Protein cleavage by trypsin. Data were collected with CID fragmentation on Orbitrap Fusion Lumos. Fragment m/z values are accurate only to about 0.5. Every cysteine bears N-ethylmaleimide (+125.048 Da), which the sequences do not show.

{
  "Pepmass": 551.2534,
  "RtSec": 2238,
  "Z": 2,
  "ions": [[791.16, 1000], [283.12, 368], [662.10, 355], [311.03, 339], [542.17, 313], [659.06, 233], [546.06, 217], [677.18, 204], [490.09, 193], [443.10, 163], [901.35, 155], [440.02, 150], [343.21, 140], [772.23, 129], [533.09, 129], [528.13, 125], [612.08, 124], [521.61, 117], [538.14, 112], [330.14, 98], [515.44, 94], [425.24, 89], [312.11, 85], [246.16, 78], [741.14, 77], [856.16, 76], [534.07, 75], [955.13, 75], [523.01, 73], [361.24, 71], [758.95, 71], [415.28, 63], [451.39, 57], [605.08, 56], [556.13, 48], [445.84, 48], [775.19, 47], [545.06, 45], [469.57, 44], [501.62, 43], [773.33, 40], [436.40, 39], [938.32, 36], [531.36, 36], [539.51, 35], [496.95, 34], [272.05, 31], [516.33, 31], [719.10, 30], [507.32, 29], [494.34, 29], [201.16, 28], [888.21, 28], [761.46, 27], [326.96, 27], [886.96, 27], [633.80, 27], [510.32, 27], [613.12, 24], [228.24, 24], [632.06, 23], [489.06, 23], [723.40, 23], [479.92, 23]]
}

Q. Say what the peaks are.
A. {"791.16": "y7", "283.12": "a2", "662.10": "y6", "311.03": "b2", "542.17": "prec-H2O^2", "490.09": "y4", "440.02": "b3", "343.21": "y3", "612.08": "b5", "246.16": "y2", "741.14": "b6-H2O", "856.16": "b7", "605.08": "y5", "938.32": "y8", "496.95": "b4", "613.12": "b5 13C"}

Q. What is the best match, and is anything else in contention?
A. YFEGDFPAR 0.99

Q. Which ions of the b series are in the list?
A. b2, b3, b4, b5 and b7.

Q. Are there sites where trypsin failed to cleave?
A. Missed sites: 0.

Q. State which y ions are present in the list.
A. y2, y3, y4, y5, y6, y7 and y8.

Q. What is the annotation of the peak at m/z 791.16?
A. mz=791.16; ion=y7; description=the last 7 residues (EGDFPAR), charge 1+